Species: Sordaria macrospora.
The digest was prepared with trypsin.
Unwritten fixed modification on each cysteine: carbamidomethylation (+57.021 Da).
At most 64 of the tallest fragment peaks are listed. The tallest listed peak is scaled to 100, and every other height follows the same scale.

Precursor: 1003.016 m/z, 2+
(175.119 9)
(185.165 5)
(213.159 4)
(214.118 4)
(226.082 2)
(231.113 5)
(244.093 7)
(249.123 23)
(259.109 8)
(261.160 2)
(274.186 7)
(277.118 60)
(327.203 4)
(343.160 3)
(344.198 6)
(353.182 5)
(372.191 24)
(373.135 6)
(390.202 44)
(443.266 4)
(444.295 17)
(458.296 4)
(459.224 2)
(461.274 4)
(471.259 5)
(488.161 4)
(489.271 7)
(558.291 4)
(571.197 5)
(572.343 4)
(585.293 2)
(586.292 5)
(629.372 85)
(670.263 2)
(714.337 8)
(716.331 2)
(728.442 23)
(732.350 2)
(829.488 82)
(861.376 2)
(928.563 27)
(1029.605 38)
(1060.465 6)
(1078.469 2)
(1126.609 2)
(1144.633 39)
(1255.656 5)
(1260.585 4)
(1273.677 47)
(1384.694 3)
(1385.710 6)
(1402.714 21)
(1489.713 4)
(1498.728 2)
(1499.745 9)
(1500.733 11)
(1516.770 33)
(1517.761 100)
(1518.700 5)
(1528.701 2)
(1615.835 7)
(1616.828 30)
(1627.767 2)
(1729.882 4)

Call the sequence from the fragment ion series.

The precursor's neutral mass is 2004.017 Da, given m/z 1003.016 and charge 2+.

y ladder, read from the C-terminal end, beginning with water plus a proton (19.018):
y1 175.119: +156.101 = R
y2 274.186: +99.067 = V
y4 444.295: +170.109 = a gap that could be A + V, or G + L/I
y5 572.343: +128.048 = Q
y6 629.372: +57.029 = G
y7 728.442: +99.070 = V
y8 829.488: +101.046 = T
y9 928.563: +99.075 = V
y10 1029.605: +101.042 = T
y11 1144.633: +115.028 = D
y12 1273.677: +129.044 = E
y13 1402.714: +129.037 = E
y14 1516.770: +114.056 = N
y15 1615.835: +99.065 = V
Interval from the last y ion to the full peptide (MH+): 389.19 = unidentified residues

Starting from a proton (1.007), the b series reads from the N-terminus:
b2 277.118: +276.111 = a gap that could be E + F
b3 390.202: +113.084 = L/I
b4 489.271: +99.069 = V
b6 732.350: +243.079 = a gap that could be D + Q, or E + N

What the steps support is (276.111 Da)LVNEEDTVTVGQ(170.109 Da)VR; they leave the rest open. Any L could be I.

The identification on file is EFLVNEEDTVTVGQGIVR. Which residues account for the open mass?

EF accounts for the 276.111 gap (calc. 276.111).
GI accounts for the 170.109 gap (calc. 170.106).
Total: 2004.016 Da calculated, 2004.017 Da from the precursor.

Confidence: very high
Marked peaks: {"629.372": "y6", "829.488": "y8", "277.118": "b2", "1273.677": "y12", "390.202": "b3", "1144.633": "y11", "1029.605": "y10", "1516.770": "y14", "928.563": "y9", "372.191": "b3-H2O", "728.442": "y7", "249.123": "a2", "1402.714": "y13", "444.295": "y4", "1499.745": "y14-NH3", "175.119": "y1", "714.337": "b6-H2O", "259.109": "b2-H2O", "1615.835": "y15", "489.271": "b4", "274.186": "y2", "244.093": "int. NE", "373.135": "int. NEE", "586.292": "b5-NH3", "1255.656": "y12-H2O", "185.165": "int. LV-CO", "471.259": "b4-H2O", "461.274": "a4", "572.343": "y5", "214.118": "int. VN", "213.159": "int. LV", "488.161": "int. NEED", "327.203": "int. LVN", "343.160": "int. VNE", "1384.694": "y13-H2O", "261.160": "int. FL", "1126.609": "y11-H2O", "226.082": "int. NE-H2O", "732.350": "b6"}